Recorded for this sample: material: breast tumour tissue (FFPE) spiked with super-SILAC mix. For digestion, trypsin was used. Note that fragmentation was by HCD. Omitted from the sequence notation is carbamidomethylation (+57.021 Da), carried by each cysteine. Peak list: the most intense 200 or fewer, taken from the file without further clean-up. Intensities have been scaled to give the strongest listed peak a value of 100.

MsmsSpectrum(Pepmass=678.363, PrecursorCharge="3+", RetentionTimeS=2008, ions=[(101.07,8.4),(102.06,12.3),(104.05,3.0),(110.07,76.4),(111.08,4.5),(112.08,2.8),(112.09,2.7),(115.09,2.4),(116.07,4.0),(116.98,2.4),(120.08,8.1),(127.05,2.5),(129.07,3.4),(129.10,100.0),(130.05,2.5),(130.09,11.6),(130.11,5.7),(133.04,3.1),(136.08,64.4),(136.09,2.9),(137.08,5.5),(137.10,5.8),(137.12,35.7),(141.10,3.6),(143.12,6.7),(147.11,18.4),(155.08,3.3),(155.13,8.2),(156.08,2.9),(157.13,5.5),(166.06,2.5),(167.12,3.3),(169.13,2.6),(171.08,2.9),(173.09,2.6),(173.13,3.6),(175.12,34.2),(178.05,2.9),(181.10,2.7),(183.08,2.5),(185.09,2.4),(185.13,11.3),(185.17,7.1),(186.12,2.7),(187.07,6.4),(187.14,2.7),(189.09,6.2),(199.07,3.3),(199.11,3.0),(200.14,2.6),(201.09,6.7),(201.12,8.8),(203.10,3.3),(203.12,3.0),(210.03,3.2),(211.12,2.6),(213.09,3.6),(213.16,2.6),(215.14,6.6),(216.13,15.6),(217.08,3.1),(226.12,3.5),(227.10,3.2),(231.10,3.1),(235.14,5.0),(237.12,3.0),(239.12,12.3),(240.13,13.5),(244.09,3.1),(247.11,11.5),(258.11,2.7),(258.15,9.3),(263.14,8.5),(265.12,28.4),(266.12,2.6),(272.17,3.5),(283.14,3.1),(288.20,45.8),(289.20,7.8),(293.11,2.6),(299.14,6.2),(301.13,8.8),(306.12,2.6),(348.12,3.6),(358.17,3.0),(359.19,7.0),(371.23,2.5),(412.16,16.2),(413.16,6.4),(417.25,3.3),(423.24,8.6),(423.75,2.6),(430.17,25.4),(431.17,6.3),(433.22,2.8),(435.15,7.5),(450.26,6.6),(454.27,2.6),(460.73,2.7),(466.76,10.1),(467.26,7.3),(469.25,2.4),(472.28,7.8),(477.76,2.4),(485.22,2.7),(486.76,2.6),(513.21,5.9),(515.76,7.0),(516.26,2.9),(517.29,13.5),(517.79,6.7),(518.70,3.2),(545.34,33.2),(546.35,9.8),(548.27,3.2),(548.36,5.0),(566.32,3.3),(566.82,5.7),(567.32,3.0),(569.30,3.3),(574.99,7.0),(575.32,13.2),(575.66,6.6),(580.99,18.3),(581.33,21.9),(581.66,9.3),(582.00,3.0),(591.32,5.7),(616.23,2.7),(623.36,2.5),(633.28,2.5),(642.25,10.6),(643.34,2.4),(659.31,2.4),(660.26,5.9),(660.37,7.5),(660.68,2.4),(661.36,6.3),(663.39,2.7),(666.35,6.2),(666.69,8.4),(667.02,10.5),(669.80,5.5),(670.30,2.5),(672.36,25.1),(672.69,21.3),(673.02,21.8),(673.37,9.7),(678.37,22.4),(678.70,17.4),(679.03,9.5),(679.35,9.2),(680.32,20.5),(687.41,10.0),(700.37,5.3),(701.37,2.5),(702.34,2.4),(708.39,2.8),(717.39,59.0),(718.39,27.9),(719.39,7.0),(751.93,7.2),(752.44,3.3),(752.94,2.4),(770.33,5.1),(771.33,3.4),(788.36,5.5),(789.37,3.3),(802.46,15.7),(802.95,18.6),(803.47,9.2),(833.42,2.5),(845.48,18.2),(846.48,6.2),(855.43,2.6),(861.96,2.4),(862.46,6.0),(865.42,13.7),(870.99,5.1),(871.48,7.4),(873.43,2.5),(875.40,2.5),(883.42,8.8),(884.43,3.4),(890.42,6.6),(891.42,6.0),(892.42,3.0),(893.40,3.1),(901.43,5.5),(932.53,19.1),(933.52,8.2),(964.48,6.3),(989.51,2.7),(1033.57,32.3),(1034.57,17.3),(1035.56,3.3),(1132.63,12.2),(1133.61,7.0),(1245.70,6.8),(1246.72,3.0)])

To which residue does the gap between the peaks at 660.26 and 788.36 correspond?
The distance between the peaks is 128.10, which fits the residue mass of lysine (K), 128.09.

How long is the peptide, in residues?
17 residues long.

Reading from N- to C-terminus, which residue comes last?
R, that is, arginine.

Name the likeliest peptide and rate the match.
- EYHTEKLVTSKGDKELR (prob. 99%)

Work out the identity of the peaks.
102.06: a(1); 110.07: imm H; 111.08: imm H iso1; 112.09: imm R-17; 136.08: imm Y; 137.08: imm Y iso1; 171.08: int(TS-18); 173.13: int(VT-28); 175.12: y(1); 185.17: int(LV-28); 186.12: int(KG); 189.09: int(TS); 201.12: int(VT); 203.10: int(TE-28); 211.12: int(HT-28); 213.09: int(TE-18); 213.16: int(LV); 216.13: int(SK); 231.10: int(TE); 239.12: int(HT); 240.13: int(EK-18); 258.15: int(EK); 265.12: a(2); 266.12: a(2) iso1; 288.20: y(2); 293.11: b(2); 301.13: int(YH); 359.19: y(6)^2+; 371.23: int(EKL); 412.16: b(3)-18; 413.16: b(3)-18 iso1; 417.25: y(3); 423.24: y(7)^2+; 423.75: y(7)^2+ iso1; 430.17: b(3); 431.17: b(3) iso1; 466.76: y(8)^2+; 467.26: y(8)^2+ iso1; 513.21: b(4)-18; 517.29: y(9)^2+; 517.79: y(9)^2+ iso1; 545.34: y(4); 546.35: y(4) iso1; 566.82: y(10)^2+; 567.32: y(10)^2+ iso1; 580.99: y(15)^3+; 581.33: y(15)^3+ iso1; 581.66: y(15)^3+ iso2; 582.00: y(15)^3+ iso3; 623.36: y(11)^2+; 642.25: b(5)-18; 643.34: y(5)-17; 660.26: b(5); 660.37: y(5); 672.36: p-18^3+; 672.69: p-18^3+ iso1; 673.02: p-18^3+ iso2; 687.41: y(12)^2+; 700.37: y(6)-17; 701.37: y(6)-17 iso1; 717.39: y(6); 718.39: y(6) iso1; 751.93: y(13)^2+; 771.33: b(6)-17; 788.36: b(6); 789.37: b(6) iso1; 802.46: y(14)^2+; 845.48: y(7); 846.48: y(7) iso1; 862.46: y(15)-17^2+; 870.99: y(15)^2+; 873.43: b(15)^2+; 932.53: y(8); 933.52: y(8) iso1; 1033.57: y(9); 1034.57: y(9) iso1; 1132.63: y(10)